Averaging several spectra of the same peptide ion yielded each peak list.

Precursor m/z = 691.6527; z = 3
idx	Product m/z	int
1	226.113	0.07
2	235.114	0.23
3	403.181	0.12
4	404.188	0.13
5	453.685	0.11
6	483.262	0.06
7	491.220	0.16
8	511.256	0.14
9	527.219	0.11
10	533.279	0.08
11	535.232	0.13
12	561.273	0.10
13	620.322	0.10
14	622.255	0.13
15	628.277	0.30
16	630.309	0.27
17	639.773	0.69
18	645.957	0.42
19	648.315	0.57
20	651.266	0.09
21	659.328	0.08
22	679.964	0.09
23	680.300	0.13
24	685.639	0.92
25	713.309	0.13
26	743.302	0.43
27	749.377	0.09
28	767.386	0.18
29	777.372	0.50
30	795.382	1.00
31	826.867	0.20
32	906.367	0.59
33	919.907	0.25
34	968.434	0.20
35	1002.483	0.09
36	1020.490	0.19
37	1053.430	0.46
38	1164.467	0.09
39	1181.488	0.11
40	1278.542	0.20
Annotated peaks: 226.113 = int PQ; 235.114 = b2; 403.181 = b3-H2O; 404.188 = y3; 453.685 = y7 2+; 491.220 = y4; 511.256 = int PWGGL; 527.219 = y8 2+; 535.232 = b5; 620.322 = a6; 628.277 = y5; 630.309 = b6-H2O; 639.773 = y10 2+; 645.957 = y16 3+; 648.315 = b6; 651.266 = int PQFYD; 685.639 = precursor-H2O 3+; 713.309 = y11 2+; 743.302 = y6; 767.386 = a7; 777.372 = b7-H2O; 795.382 = b7; 826.867 = y14 2+; 906.367 = y7; 919.907 = y15 2+; 968.434 = y16 2+; 1002.483 = b9-H2O; 1020.490 = b9; 1053.430 = y8; 1164.467 = y9-NH3; 1181.488 = y9; 1278.542 = y10
Interpretation: HPWGGLFPQFYDHSC[+57.0215]PK (99%)
PTMs: carbamidomethylation on C15

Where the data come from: Sample origin: Zea mays. Fragment ions were generated by CID.